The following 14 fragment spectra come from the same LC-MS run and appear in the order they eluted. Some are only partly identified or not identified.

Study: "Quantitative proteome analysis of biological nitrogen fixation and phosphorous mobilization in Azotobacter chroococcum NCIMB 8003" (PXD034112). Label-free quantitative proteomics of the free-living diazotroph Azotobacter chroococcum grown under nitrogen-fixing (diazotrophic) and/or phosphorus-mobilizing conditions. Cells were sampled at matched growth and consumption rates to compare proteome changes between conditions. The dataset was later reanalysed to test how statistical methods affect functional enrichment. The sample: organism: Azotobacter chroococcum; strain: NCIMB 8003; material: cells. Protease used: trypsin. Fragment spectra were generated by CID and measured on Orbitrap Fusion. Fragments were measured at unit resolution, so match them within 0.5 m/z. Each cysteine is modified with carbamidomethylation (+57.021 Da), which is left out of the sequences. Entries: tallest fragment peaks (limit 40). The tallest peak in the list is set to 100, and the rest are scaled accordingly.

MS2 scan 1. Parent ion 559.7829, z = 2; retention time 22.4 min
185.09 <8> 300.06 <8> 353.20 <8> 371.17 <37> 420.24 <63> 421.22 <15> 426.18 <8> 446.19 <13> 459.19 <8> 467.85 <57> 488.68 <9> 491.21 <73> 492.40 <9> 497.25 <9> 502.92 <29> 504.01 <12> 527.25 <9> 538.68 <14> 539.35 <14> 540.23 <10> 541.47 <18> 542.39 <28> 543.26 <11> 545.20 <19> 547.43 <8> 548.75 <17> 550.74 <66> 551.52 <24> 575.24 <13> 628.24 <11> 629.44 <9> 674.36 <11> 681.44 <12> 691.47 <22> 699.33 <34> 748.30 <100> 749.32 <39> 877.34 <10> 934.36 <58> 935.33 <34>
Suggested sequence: LAGEGEAAGTSR (prob. 99%)
PTMs: none; Calculated mass: 1117.5364 Da; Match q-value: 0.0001; Measured neutral mass: 1117.551 Da
Interpreted peaks:
| m/z | ion |
|---|---|
| 420.24 | y4 |
| 491.21 | y5 |
| 748.30 | y8 |
| 877.34 | y9 |
| 934.36 | y10 |
| 467.85 | y10++ |
| 185.09 | b2 |
| 371.17 | b4 |
| 628.24 | b7 |
| 699.33 | b8 |
| 545.20 | y6-NH3 |
| 353.20 | b4-H2O |
| 550.74 | p-H2O++ |
| 421.22 | y4 isotope |
| 492.40 | y5 isotope |
| 749.32 | y8 isotope |
| 935.33 | y10 isotope |

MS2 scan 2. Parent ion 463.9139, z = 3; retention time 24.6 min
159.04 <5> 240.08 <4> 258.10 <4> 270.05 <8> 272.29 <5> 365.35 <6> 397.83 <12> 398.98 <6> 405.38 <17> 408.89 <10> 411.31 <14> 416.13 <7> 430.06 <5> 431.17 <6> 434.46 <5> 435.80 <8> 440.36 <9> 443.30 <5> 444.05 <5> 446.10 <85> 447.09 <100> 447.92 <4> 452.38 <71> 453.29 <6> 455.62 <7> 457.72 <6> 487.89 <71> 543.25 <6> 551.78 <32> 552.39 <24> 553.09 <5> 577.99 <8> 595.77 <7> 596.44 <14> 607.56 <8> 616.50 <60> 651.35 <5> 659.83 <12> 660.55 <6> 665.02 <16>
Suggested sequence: ASEQASSGEIRVR (prob. 99%)
PTMs: none; Calculated mass: 1388.7008 Da; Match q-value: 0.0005; Measured neutral mass: 1388.720 Da
Interpreted peaks:
| m/z | ion |
|---|---|
| 365.35 | y6++ |
| 408.89 | y7++ |
| 452.38 | y8++ |
| 487.89 | y9++ |
| 551.78 | y10++ |
| 616.50 | y11++ |
| 411.31 | y11+++ |
| 659.83 | y12++ |
| 440.36 | y12+++ |
| 159.04 | b2 |
| 416.13 | b4 |
| 607.56 | y11-H2O++ |
| 270.05 | b3-H2O |

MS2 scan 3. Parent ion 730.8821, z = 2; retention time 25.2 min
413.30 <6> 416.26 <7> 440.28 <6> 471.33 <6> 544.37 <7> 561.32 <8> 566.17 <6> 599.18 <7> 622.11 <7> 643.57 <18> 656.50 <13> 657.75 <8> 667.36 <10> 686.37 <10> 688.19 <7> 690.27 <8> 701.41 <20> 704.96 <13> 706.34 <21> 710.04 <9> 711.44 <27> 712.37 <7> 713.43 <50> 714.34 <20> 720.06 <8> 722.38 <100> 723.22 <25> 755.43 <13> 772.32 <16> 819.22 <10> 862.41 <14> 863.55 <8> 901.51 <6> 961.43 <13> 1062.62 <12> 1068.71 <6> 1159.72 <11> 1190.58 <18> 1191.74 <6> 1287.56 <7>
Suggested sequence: NRQTVGVGAGQMSR (prob. 99%)
PTMs: none; Calculated mass: 1459.7314 Da; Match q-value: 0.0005; Measured neutral mass: 1459.750 Da
Interpreted peaks:
| m/z | ion |
|---|---|
| 706.34 | y7 |
| 862.41 | y9 |
| 961.43 | y10 |
| 1062.62 | y11 |
| 1190.58 | y12 |
| 656.50 | b6 |
| 755.43 | b7 |
| 1068.71 | b11 |
| 561.32 | y5-NH3 |
| 688.19 | y7-H2O |
| 863.55 | y9 isotope |
| 1191.74 | y12 isotope |

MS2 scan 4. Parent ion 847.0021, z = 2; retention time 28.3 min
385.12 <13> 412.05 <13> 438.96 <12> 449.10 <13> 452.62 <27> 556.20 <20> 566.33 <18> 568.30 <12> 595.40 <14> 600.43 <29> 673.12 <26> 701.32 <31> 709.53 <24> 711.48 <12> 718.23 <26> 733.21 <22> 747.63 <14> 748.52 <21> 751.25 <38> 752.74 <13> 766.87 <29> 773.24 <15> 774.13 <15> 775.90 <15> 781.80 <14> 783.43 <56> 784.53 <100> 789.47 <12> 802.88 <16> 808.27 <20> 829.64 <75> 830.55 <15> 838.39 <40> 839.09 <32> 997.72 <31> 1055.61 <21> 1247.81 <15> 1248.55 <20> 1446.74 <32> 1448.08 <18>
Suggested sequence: AALQLAQGGHKTAVVTK (prob. 90%)
PTMs: none; Calculated mass: 1691.9683 Da; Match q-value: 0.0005; Measured neutral mass: 1691.990 Da
Interpreted peaks:
| m/z | ion |
|---|---|
| 997.72 | y10 |
| 775.90 | y15++ |
| 568.30 | b6 |
| 1247.81 | b13 |
| 600.43 | y6-H2O |
| 838.39 | p-H2O++ |

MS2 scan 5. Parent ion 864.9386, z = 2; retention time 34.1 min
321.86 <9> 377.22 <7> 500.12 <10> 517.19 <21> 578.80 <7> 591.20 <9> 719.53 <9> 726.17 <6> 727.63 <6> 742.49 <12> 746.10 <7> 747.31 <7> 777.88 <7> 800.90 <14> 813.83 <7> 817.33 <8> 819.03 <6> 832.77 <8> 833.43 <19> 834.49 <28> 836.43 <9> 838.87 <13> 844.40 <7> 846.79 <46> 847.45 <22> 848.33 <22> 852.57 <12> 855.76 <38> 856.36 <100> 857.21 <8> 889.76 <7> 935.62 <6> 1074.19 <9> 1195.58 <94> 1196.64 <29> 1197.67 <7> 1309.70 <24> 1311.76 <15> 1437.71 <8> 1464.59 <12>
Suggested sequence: QYKNPYTNETIETK (prob. 99%)
PTMs: none; Calculated mass: 1727.8366 Da; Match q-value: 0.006; Measured neutral mass: 1727.863 Da
Interpreted peaks:
| m/z | ion |
|---|---|
| 377.22 | y3 |
| 591.20 | y5 |
| 834.49 | y7 |
| 935.62 | y8 |
| 1195.58 | y10 |
| 1309.70 | y11 |
| 1437.71 | y12 |
| 719.53 | y12++ |
| 800.90 | y13++ |
| 817.33 | y7-NH3 |
| 517.19 | b4-NH3 |
| 1464.59 | b12-NH3 |
| 856.36 | p-H2O++ |
| 1196.64 | y10 isotope |

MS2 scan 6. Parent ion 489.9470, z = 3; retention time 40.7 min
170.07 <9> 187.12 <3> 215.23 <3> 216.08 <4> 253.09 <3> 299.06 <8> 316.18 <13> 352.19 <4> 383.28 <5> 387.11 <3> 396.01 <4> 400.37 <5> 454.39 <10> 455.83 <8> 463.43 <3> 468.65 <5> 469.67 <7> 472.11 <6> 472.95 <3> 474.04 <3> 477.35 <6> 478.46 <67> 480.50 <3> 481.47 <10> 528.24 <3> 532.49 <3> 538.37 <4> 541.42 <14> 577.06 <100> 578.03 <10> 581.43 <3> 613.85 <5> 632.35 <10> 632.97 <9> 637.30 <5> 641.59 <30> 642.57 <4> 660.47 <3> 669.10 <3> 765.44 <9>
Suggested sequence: WEAQIALQKQPR (prob. 99%)
PTMs: none; Calculated mass: 1466.7994 Da; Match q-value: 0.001; Measured neutral mass: 1466.819 Da
Interpreted peaks:
| m/z | ion |
|---|---|
| 400.37 | y3 |
| 528.24 | y4 |
| 477.35 | y8++ |
| 541.42 | y9++ |
| 577.06 | y10++ |
| 641.59 | y11++ |
| 316.18 | b2 |
| 387.11 | b3 |
| 632.35 | y11-H2O++ |

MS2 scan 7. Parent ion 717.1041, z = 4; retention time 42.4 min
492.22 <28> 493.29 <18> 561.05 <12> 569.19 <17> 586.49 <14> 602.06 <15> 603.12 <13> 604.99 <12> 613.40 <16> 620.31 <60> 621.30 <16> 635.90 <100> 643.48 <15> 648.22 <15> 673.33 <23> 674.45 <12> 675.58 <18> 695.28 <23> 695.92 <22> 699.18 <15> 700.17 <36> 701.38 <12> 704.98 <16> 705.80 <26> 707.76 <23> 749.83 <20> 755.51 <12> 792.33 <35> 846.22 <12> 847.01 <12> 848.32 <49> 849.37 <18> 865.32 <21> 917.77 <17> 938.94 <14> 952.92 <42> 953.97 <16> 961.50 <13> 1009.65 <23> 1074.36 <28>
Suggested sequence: VHEAGPYADHREVQDEALEVQYGPR (prob. 90%)
PTMs: none; Calculated mass: 2864.3478 Da; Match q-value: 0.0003; Measured neutral mass: 2864.387 Da
Interpreted peaks:
| m/z | ion |
|---|---|
| 492.22 | y4 |
| 620.31 | y5 |
| 848.32 | y7 |
| 961.50 | y8 |
| 917.77 | b16++ |
| 952.92 | b17++ |
| 635.90 | b17+++ |
| 1009.65 | b18++ |
| 1074.36 | b19++ |
| 792.33 | b21+++ |
| 621.30 | y5 isotope |
| 849.37 | y7 isotope |

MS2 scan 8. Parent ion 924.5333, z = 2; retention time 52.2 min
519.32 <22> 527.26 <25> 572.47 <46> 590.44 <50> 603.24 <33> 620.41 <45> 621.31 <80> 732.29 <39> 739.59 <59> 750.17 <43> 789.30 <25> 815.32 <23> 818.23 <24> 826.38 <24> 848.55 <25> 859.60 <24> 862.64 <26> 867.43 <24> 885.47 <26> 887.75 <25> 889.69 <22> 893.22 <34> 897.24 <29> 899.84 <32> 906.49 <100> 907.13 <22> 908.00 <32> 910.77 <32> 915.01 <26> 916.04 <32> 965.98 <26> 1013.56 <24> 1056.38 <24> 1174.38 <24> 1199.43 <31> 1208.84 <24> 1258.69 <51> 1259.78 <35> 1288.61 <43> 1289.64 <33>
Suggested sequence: AVAERIVYGALDTVKSR (prob. 90%)
PTMs: none; Calculated mass: 1847.0265 Da; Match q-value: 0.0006; Measured neutral mass: 1847.052 Da
Interpreted peaks:
| m/z | ion |
|---|---|
| 590.44 | y5 |
| 889.69 | y8 |
| 1208.84 | y11 |
| 527.26 | b5 |
| 1258.69 | b12 |
| 885.47 | b8-NH3 |
| 1013.56 | b10-NH3 |
| 572.47 | b11++ or y5-H2O |
| 739.59 | b7 or y13++ |
| 1259.78 | b12 isotope |

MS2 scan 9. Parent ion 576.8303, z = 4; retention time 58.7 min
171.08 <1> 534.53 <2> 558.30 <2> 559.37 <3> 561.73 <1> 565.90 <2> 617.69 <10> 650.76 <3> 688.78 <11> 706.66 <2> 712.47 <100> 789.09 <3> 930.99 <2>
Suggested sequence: AVANVNGPIRDLLLGKDPADQK (prob. 60%); or none of these (prob. 40%)
Measured neutral mass: 2303.292 Da
Interpreted peaks:
| m/z | ion |
|---|---|
| 558.30 | y5 |
| 617.69 | y17+++ |
| 650.76 | y18+++ |
| 688.78 | y19+++ |
| 712.47 | y20+++ |
| 171.08 | b2 |

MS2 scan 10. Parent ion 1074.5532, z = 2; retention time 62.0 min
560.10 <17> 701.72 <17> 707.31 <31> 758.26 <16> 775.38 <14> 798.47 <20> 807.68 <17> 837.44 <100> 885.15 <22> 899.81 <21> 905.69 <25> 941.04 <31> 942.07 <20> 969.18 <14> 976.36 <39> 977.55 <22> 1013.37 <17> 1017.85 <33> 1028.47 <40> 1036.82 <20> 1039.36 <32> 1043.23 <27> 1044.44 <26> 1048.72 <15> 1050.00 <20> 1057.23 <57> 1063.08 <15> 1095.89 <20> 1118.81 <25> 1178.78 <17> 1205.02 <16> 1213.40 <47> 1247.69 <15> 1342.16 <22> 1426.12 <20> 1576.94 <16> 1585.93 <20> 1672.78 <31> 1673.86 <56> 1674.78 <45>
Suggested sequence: VAAYAPGDTVNLADNVYAAPR (prob. 60%); or none of these (prob. 40%)
Measured neutral mass: 2147.092 Da
Interpreted peaks:
| m/z | ion |
|---|---|
| 976.36 | y9 |
| 1672.78 | y16 |
| 560.10 | y5-NH3 |
| 977.55 | y9 isotope |

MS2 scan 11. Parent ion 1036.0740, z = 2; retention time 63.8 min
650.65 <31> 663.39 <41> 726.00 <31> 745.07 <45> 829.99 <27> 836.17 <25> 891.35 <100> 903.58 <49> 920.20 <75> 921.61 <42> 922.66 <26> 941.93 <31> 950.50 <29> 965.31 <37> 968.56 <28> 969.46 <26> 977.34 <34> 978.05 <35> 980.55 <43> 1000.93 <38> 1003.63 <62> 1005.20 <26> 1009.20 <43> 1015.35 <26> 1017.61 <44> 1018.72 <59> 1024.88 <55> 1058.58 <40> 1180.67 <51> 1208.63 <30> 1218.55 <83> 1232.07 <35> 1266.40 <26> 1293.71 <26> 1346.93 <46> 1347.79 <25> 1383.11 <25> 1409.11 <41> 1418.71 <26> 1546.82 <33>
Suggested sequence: VLIGAAEAKDLVLDCAGVEK (prob. 90%)
PTMs: only the fixed ones; Calculated mass: 2070.1031 Da; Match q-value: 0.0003; Measured neutral mass: 2070.133 Da
Interpreted peaks:
| m/z | ion |
|---|---|
| 663.39 | y6 |
| 891.35 | y8 |
| 1218.55 | y11 |
| 1346.93 | y12 |
| 1546.82 | y14 |
| 968.56 | b10 |
| 1180.67 | b12 |
| 1293.71 | b13 |
| 836.17 | y16-H2O++ |
| 950.50 | b10-H2O |
| 1347.79 | y12 isotope |

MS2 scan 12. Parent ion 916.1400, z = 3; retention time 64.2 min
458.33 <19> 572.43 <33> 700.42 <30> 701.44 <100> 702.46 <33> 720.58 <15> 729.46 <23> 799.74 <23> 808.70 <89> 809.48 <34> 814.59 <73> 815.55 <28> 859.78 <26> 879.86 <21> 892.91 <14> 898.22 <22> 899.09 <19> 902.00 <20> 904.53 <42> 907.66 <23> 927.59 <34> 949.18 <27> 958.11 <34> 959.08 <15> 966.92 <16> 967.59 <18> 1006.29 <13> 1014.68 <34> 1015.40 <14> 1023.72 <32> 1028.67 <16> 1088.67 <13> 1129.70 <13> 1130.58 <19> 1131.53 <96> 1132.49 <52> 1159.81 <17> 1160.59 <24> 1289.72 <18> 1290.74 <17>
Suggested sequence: RGSLSLDDEGTPTQCTTLIENGILR (prob. 90%)
PTMs: only the fixed ones; Calculated mass: 2745.3603 Da; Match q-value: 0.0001; Measured neutral mass: 2745.398 Da
Interpreted peaks:
| m/z | ion |
|---|---|
| 458.33 | y4 |
| 572.43 | y5 |
| 701.44 | y6 |
| 814.59 | y7 |
| 927.59 | y8 |
| 1028.67 | y9 |
| 1129.70 | y10 |
| 1289.72 | y11 |
| 808.70 | y14++ |
| 729.46 | b7 |
| 1131.53 | b11 |
| 966.92 | b18++ |
| 1023.72 | b19++ |
| 720.58 | b14-H2O++ |
| 958.11 | b18-H2O++ |
| 1014.68 | b19-H2O++ |
| 702.46 | y6 isotope |
| 815.55 | y7 isotope |
| 1132.49 | b11 isotope |
| 1290.74 | y11 isotope |

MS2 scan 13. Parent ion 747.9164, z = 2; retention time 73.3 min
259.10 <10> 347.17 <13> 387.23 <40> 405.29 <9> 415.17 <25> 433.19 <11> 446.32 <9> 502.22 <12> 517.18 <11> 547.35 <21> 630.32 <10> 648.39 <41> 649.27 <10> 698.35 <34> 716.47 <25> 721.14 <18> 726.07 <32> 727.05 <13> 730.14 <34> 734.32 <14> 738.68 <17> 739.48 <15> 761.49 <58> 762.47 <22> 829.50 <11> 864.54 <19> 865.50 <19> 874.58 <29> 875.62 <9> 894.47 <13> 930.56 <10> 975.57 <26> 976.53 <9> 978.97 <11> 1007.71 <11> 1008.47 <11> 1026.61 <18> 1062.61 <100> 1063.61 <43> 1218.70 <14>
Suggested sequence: EFGVSTILTTVAEK (prob. 99%)
PTMs: none; Calculated mass: 1493.7977 Da; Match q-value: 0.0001; Measured neutral mass: 1493.818 Da
Interpreted peaks:
| m/z | ion |
|---|---|
| 347.17 | y3 |
| 446.32 | y4 |
| 547.35 | y5 |
| 648.39 | y6 |
| 761.49 | y7 |
| 874.58 | y8 |
| 975.57 | y9 |
| 1062.61 | y10 |
| 1218.70 | y12 |
| 433.19 | b4 |
| 734.32 | b7 |
| 630.32 | y6-H2O |
| 415.17 | b4-H2O |
| 502.22 | b5-H2O |
| 716.47 | b7-H2O |
| 829.50 | b8-H2O |
| 930.56 | b9-H2O |
| 405.29 | a4 |
| 259.10 | b2-H2O or y2-NH3 |
| 649.27 | y6 isotope |
| 762.47 | y7 isotope |
| 875.62 | y8 isotope |
| 976.53 | y9 isotope |
| 1063.61 | y10 isotope |

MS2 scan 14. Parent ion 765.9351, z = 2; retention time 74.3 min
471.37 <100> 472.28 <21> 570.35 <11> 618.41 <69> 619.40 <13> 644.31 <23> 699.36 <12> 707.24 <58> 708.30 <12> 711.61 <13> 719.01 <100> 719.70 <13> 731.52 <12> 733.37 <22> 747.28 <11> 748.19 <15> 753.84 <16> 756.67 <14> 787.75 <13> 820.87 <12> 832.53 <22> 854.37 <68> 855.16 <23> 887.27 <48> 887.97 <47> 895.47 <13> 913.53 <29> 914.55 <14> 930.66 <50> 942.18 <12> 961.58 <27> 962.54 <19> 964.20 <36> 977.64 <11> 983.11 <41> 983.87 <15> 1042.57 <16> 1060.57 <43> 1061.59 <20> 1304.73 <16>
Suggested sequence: LIDEVETLFPLNK (prob. 99%)
PTMs: none; Calculated mass: 1529.8341 Da; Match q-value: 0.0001; Measured neutral mass: 1529.856 Da
Interpreted peaks:
| m/z | ion |
|---|---|
| 471.37 | y4 |
| 618.41 | y5 |
| 731.52 | y6 |
| 832.53 | y7 |
| 961.58 | y8 |
| 1304.73 | y11 |
| 570.35 | b5 |
| 699.36 | b6 |
| 913.53 | b8 |
| 895.47 | b8-H2O |
| 1042.57 | b9-H2O |
| 1060.57 | y9 or b9 |
| 472.28 | y4 isotope |
| 619.40 | y5 isotope |
| 914.55 | b8 isotope |
| 962.54 | y8 isotope |